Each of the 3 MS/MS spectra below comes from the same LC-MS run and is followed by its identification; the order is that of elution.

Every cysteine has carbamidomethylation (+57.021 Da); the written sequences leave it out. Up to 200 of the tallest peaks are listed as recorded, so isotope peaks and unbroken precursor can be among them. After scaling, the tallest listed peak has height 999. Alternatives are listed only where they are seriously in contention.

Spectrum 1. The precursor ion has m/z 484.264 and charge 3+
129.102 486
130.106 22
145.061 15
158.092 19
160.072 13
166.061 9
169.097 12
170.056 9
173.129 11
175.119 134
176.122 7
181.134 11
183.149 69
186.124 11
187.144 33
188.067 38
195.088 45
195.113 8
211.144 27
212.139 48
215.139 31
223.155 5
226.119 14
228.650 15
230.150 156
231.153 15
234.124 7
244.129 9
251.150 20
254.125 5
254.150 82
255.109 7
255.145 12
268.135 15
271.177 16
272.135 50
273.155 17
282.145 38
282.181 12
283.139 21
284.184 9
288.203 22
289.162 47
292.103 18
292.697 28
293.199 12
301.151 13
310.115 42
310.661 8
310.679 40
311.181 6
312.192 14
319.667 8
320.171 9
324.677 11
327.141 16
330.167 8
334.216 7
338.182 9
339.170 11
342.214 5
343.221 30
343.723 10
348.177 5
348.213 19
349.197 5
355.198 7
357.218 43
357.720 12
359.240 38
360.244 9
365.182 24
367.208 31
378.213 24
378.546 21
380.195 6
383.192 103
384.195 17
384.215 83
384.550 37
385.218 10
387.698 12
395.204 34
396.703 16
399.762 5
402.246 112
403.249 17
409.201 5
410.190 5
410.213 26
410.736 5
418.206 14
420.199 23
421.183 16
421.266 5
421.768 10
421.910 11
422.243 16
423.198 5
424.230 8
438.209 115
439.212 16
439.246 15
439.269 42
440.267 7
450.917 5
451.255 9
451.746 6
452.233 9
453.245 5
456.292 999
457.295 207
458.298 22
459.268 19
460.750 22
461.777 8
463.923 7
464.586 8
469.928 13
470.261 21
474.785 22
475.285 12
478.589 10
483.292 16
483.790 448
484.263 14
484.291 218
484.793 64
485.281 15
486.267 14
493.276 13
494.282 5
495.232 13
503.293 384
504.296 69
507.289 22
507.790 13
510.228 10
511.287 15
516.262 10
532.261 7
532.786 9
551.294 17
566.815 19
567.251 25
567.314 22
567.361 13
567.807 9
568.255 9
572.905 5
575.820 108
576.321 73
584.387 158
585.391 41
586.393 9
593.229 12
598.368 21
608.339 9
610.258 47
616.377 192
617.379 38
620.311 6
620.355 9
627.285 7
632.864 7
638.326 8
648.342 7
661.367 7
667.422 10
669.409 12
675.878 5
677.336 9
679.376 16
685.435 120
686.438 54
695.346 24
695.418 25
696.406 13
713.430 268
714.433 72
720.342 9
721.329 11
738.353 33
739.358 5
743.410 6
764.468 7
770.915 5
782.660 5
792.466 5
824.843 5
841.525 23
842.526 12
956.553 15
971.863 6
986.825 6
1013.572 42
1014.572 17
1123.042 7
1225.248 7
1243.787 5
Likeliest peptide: (carb)-GSLHGDKPLTINR [0.99]
From protein: Pro-interleukin-16 (IL16, Q14005)
Peak identities:
y1	175.119
y2	289.162
y3	402.246
y4	503.293
y5	616.377
y6	713.430
y6^2	357.218
y7	841.525
y7^2	421.266
y8	956.553
y9	1013.572
y9^2	507.289
y10^2	575.820
y10^3	384.215
y11^3	421.910
y12^2	675.878
b2	188.067
b3	301.151
b4	438.209
b5	495.232
b6	610.258
b7	738.353
b8^2	418.206
y1-NH3	158.092
y2-NH3	272.135
y4-H2O	485.281
y4-NH3	486.267
y5-H2O	598.368
y6-H2O	695.418
y6-NH3	696.406
y6-H2O^2	348.213
y10-H2O^2	566.815
b2-H2O	170.056
b3-H2O	283.139
b4-H2O	420.199
b7-H2O	720.342
b7-NH3	721.329
b8-H2O^2	409.201
b10-H2O^2	516.262
a2	160.072
a3	273.155
a4	410.213
precursor-NH3^3	478.589
precursor^3	484.263
HGD internal	310.115
PLT internal	312.192
SLH-H2O internal	320.171
SLH internal	338.182
SLHG internal	395.204
LHGD internal	423.198
y1+i	176.122
y6^2+i	357.720
y10^3+i	384.550
y3+i	403.249
y11^3+i	422.243
b4+i	439.212
y4+i	504.296
y9^2+i	507.790
y10-H2O^2+i	567.314
y10^2+i	576.321
y5+i	617.379
y6+i	714.433
b7+i	739.358
y7+i	842.526
y9+i	1014.572

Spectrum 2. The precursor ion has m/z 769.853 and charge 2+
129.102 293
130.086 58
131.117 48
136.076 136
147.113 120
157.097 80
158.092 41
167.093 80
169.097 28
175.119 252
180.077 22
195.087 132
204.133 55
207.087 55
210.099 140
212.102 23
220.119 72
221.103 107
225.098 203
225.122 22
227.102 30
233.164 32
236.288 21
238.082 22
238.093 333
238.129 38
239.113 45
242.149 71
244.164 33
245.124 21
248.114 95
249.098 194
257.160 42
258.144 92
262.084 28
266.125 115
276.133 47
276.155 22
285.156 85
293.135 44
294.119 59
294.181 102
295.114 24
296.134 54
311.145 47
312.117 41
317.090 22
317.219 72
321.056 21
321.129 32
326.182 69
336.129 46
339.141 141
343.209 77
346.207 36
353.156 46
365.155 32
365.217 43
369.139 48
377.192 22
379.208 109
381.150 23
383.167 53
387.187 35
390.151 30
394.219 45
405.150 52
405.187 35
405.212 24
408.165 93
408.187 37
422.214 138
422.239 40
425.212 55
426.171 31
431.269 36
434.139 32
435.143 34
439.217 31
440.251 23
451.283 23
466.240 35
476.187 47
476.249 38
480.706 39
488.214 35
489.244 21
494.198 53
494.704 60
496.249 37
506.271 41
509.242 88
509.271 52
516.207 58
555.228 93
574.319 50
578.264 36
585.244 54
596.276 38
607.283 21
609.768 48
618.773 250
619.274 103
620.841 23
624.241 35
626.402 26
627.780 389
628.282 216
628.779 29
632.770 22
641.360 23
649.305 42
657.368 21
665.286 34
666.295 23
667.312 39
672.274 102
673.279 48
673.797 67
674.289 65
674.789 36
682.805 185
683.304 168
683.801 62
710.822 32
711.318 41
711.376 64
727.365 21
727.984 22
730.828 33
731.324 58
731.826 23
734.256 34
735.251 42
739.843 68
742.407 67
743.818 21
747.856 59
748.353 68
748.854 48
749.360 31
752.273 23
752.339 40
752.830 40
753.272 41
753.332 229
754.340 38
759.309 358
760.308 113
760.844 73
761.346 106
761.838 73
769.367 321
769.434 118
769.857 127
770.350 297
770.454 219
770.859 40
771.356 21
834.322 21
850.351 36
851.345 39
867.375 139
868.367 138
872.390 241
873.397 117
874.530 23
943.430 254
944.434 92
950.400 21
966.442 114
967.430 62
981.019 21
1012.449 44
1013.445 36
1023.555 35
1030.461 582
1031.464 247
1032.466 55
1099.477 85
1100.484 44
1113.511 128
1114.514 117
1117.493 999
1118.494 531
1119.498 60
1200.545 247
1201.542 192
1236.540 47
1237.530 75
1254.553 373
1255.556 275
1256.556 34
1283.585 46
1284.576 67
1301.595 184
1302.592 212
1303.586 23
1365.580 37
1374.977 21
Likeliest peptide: (carb)-IQHSSALSSCYSR [0.99]
From protein: Rap guanine nucleotide exchange factor 1 (RAPGEF1, Q13905)
Peak identities:
y1	175.119
y3	425.212
y4	585.244
y5	672.274
y6	759.309
y7	872.390
y8	943.430
y9	1030.461
y10	1117.493
y11	1254.553
y11^2	627.780
b1	157.097
b2	285.156
b3	422.214
b4	509.242
b5	596.276
b6	667.312
b12^2	682.805
y1-NH3	158.092
y2-NH3	245.124
y3-NH3	408.187
y9-H2O	1012.449
y10-H2O	1099.477
y11-H2O	1236.540
y11-NH3	1237.530
y11-H2O^2	618.773
y12-NH3	1365.580
b3-NH3	405.187
b5-H2O	578.264
b6-H2O	649.305
b12-H2O^2	673.797
b12-NH3^2	674.289
a1	129.102
a2	257.160
a3	394.219
precursor-H2O^2	760.844
precursor-NH3^2	761.346
precursor^2	769.857
HS-H2O internal	207.087
HS internal	225.098
QH-CO internal	238.129
QH internal	266.125
QHS internal	353.156
HSSA internal	383.167
Y immonium	136.076
y11-H2O^2+i	619.274
y11^2+i	628.282
y11^2+2i	628.779
y5+i	673.279
b12-NH3^2+i	674.789
b12^2+i	683.304
b12^2+2i	683.801
y6+i	760.308
y7+i	873.397
y8+i	944.434
y9-H2O+i	1013.445
y9+i	1031.464
y9+2i	1032.466
y10-H2O+i	1100.484
y10+i	1118.494
y10+2i	1119.498
y11+i	1255.556
y11+2i	1256.556

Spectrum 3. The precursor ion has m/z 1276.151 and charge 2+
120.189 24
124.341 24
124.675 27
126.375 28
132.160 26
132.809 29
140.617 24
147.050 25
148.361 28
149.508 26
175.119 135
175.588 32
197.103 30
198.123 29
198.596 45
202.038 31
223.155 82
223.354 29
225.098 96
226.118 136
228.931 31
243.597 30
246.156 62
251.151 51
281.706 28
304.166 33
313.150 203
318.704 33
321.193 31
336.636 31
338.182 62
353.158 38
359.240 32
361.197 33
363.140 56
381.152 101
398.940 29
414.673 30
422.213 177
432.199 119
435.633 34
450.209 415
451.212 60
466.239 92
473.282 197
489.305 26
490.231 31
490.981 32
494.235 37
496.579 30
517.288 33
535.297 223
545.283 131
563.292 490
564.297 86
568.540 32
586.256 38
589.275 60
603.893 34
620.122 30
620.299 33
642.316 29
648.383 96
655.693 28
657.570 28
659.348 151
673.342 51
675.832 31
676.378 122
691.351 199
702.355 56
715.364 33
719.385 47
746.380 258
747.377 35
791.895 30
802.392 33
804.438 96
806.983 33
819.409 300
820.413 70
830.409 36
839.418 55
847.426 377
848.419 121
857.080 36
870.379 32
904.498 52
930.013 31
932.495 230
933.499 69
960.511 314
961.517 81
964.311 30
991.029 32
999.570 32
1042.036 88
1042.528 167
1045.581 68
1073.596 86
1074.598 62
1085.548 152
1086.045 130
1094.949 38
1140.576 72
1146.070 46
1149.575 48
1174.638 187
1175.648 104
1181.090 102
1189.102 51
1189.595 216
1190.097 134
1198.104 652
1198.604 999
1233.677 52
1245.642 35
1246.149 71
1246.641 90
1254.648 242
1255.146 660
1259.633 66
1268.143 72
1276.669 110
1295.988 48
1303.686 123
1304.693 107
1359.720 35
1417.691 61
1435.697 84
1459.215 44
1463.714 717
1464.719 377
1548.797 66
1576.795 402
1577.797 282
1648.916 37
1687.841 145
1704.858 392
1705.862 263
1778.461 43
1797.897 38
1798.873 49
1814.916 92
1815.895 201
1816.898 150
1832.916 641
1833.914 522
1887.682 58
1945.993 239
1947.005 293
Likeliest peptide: (carb)-IPQSHIQQICETILTSGENLAR [0.99]
From protein: Glutathione S-transferase LANCL1 (LANCL1, O43813)
Peak identities:
y1	175.119
y2	246.156
y3	359.240
y4	473.282
y6	659.348
y7	746.380
y9	960.511
y10	1073.596
y11	1174.638
y12	1303.686
y13	1463.714
y14	1576.795
y16	1832.916
y17	1945.993
y18^2	1042.036
y19^2	1085.548
y20^2	1149.575
y21^2	1198.104
b6	719.385
b14	1704.858
b21^2	1189.102
y6-NH3	642.316
y16-H2O	1814.916
y16-NH3	1815.895
y20-H2O^2	1140.576
y21-NH3^2	1189.595
b5-NH3	589.275
b6-NH3	702.355
b7-NH3	830.409
b14-NH3	1687.841
SH-CO internal	197.103
PQ-CO internal	198.123
HI-CO internal	223.155
SH internal	225.098
PQ internal	226.118
HI internal	251.151
PQS internal	313.150
SHI internal	338.182
QSH internal	353.158
PQSH internal	450.209
QSHI internal	466.239
PQSHI internal	563.292
PQSHIQ internal	691.351
PQSH internal+i	451.212
PQSHI internal+i	564.297
y7+i	747.377
y9+i	961.517
y10+i	1074.598
y19^2+i	1086.045
y11+i	1175.648
y21-NH3^2+i	1190.097
y21^2+i	1198.604
y12+i	1304.693
y13+i	1464.719
y14+i	1577.797
b14+i	1705.862
y16-NH3+i	1816.898
y16+i	1833.914
y17+i	1947.005

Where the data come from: Sample organism: Homo sapiens. Sample details: clinical group: histologically normal; time: adult; material: CD4+ T cells; extract: basic reversed-phase peptide fractionation; method: basic reversed-phase fractionation, LTQ Orbitrap Elite; fraction: 01. Peptides were produced with trypsin as the protease. Fragmentation mode: HCD.